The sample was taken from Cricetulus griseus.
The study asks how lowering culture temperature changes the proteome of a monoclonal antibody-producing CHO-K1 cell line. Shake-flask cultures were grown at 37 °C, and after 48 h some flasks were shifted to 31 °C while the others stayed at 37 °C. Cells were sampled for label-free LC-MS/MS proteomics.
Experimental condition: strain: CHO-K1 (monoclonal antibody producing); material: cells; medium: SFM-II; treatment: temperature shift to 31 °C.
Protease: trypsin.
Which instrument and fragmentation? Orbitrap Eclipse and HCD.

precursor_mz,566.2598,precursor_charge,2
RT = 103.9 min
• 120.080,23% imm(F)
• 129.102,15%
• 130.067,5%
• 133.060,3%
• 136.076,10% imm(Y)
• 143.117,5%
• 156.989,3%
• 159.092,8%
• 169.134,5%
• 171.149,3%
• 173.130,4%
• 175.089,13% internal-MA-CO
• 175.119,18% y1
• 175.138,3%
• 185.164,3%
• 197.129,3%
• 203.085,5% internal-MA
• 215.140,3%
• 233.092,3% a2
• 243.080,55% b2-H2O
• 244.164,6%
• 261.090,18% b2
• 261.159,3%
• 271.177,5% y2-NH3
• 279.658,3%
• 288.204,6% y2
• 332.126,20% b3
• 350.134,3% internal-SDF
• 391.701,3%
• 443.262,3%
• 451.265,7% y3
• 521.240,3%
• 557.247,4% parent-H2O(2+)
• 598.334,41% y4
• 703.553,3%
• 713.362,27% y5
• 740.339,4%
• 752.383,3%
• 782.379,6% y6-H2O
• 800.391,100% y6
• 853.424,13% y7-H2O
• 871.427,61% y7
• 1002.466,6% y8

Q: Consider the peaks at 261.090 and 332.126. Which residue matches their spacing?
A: Subtraction gives 71.036, which matches the residue mass of alanine (A) (71.037).

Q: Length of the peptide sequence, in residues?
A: Peptide length = 9 residues.

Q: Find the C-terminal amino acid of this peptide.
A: Arginine, R.

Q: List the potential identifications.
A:
1. (ac)-SMASDFYLR | 0.99

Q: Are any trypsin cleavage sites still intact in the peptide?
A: None.

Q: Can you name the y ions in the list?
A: y1, y2, y3, y4, y5, y6, y7 and y8.